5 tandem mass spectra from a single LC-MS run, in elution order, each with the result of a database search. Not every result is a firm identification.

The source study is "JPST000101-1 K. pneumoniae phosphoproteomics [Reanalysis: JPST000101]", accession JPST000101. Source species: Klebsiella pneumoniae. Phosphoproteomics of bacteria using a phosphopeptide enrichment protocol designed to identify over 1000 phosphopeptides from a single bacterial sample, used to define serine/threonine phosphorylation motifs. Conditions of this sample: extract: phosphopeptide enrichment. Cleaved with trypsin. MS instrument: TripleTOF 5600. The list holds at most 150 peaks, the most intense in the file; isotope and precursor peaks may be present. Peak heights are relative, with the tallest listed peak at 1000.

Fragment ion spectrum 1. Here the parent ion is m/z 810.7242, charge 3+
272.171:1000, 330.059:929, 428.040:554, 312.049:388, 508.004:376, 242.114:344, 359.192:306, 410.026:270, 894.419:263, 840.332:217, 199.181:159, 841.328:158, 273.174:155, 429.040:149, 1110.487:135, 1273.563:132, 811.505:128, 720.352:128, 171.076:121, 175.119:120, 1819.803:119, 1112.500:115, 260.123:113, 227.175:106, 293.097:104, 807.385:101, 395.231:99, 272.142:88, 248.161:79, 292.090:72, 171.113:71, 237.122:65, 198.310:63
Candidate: STAVVASQPTITYSESSGEQSATK selected as M+1
Confidence: weak
Runners-up: STAVVASQ(+0.98)PTITYSESSGEQSATK - weak
The extra dalton could be deamidation or an isotope peak.
Interpreted peaks (first sequence): 248.161 y2; 720.352 y7; 807.385 y8; 894.419 y9; 1110.487 y11; 1273.563 y12; 260.123 b3; 359.192 b4; 171.076 b2-H2O; 242.114 b3-H2O

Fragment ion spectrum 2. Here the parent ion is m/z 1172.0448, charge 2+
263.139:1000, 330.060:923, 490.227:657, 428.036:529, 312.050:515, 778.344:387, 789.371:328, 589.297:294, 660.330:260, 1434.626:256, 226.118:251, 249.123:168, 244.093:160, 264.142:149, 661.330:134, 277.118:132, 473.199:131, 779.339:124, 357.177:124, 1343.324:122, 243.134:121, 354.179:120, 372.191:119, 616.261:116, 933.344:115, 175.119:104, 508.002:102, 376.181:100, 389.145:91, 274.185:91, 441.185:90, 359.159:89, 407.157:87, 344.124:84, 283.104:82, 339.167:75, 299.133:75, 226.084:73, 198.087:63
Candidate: EFLENYLMTDQGLEAVNNDK
Confidence: strong
Runners-up: none found
Interpreted peaks: 376.181 y3; 490.227 y4; 589.297 y5; 660.330 y6; 789.371 y7; 277.118 b2; 359.159 y3-NH3; 473.199 y4-NH3; 372.191 b3-H2O; 616.261 b5-NH3; 778.344 b6-H2O; 249.123 a2; 339.167 int LEN-H2O; 357.177 int LEN; 389.145 int ENY-H2O; 407.157 int ENY; 661.330 y6 isotope

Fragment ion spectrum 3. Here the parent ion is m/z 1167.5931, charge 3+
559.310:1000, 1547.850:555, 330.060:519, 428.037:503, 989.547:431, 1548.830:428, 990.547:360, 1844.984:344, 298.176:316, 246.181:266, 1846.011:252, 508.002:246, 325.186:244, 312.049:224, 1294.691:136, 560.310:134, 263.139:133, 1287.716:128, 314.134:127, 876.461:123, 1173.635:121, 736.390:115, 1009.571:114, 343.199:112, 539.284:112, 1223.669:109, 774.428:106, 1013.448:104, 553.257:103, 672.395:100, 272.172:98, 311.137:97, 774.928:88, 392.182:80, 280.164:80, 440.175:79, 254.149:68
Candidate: TQLPSGSELSLYDIAPVT(+79.97)PGVAVDLSHIPTDVK selected as M+1
Confidence: very weak
Runners-up: TQLPSGSELSLY(+79.97)DIAPVTPGVAVDLSHIPTDVK selected as M+1 - very weak; TQLPSGSELS(+79.97)LYDIAPVTPGVAVDLSHIPTDVK selected as M+1 - very weak; TQLPSGS(+79.97)ELSLYDIAPVTPGVAVDLSHIPTDVK selected as M+1 - very weak
The fragments leave the site open.
Interpreted peaks (first sequence): 246.181 y2; 559.310 y5; 672.395 y6; 1009.571 y9; 1223.669 y11; 1547.850 y15; 774.428 y15++; 343.199 b3; 325.186 b3-H2O; 254.149 int PGV; 280.164 int LPS-H2O; 298.176 int LPS; 314.134 int PTD; 392.182 int LYD; 539.284 int PGVAVD; 560.310 y5 isotope; 774.928 y15++ isotope

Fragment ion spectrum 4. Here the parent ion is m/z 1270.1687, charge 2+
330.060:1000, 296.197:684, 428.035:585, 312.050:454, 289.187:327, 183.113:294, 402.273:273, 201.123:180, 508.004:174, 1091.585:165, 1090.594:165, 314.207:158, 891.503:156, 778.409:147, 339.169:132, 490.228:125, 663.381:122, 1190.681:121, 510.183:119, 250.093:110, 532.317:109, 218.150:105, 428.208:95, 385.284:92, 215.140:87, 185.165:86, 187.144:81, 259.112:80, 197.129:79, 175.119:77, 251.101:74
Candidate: VTLVSSGYDLGQQVAQIDNFIAAK selected as M+2
Confidence: strong
Runners-up: none found
Interpreted peaks: 218.150 y2; 289.187 y3; 402.273 y4; 663.381 y6; 778.409 y7; 1090.594 y10; 201.123 b2; 314.207 b3; 532.317 y5-NH3; 183.113 b2-H2O; 296.197 b3-H2O; 187.144 int TL-CO; 197.129 int TL-H2O; 215.140 int TL; 490.228 int IDNF

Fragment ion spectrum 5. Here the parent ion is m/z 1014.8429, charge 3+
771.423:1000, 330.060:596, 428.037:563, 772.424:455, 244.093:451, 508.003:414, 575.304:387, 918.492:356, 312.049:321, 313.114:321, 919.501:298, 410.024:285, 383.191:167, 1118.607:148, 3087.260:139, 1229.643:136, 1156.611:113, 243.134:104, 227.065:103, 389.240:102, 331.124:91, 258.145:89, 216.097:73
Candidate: DQSYFLYTLSHEQIAQSLFPVGELEK
Confidence: strong
Runners-up: none found
Interpreted peaks: 389.240 y3; 575.304 y5; 771.423 y7; 918.492 y8; 1118.607 y10; 244.093 b2; 331.124 b3; 258.145 y2-H2O; 1229.643 y11-NH3; 227.065 b2-NH3; 313.114 b3-H2O; 216.097 a2; 243.134 int EL; 383.191 int PVGE; 772.424 y7 isotope; 919.501 y8 isotope